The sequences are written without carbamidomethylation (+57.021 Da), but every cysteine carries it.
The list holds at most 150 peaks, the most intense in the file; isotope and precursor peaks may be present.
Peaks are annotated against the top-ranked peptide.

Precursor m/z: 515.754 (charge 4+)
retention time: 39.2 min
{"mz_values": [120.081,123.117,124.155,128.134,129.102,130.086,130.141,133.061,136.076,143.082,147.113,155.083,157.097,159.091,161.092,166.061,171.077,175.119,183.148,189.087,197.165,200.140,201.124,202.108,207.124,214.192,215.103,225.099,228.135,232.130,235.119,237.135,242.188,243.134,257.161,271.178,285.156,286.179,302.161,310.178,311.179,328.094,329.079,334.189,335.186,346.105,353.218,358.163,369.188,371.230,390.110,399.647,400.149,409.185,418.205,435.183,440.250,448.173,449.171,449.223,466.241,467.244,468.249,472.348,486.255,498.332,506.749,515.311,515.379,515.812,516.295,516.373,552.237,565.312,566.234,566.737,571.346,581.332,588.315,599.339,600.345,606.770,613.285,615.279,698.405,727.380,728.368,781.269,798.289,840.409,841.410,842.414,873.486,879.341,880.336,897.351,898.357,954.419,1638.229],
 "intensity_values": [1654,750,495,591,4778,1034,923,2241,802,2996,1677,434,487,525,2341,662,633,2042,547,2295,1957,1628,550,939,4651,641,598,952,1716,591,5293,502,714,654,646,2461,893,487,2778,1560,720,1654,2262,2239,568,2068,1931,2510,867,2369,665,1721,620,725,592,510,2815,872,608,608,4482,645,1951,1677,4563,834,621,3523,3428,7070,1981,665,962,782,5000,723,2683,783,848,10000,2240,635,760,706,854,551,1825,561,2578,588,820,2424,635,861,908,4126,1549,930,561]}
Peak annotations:
133.061	y1
214.192	a2
215.103	y2-NH3
232.130	y2
235.119	b4-NH3++
242.188	b2
334.189	int VPH
353.218	b3-H2O
358.163	int LED
369.188	y3
371.230	b3
390.110	int NCD
409.185	int PSSH
449.223	y4-NH3
466.241	y4
467.244	y4 isotope
468.249	b4-H2O
486.255	b4
565.312	y5
571.346	a5
581.332	b5-H2O
599.339	b5
600.345	b5 isotope
698.405	b6
954.419	y8
ID: KLEDIVPSSHNCDVPHVN
P(correct): 99%
Mods: only the fixed ones | Molecular formula: C87H138N26O30S | Theoretical neutral mass: 2058.9793 Da | Cleavages seen: 11 of 17 | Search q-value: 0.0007 | Precursor neutral mass: 2058.987 Da

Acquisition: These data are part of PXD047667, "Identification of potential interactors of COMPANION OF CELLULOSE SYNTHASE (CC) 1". organism=Arabidopsis thaliana. Immunoprecipitation-mass spectrometry to identify proteins interacting with COMPANION OF CELLULOSE SYNTHASE 1 (CC1), a cellulose synthase complex component that maintains cellulose synthesis under salt stress. GFP-CC1 expressed in the cc1cc2 double mutant was pulled down with anti-GFP beads, with the plasma membrane marker GFP-Lti6b as negative control. Proteins were digested with trypsin. Spectra from Q Exactive HF, fragmentation method HCD.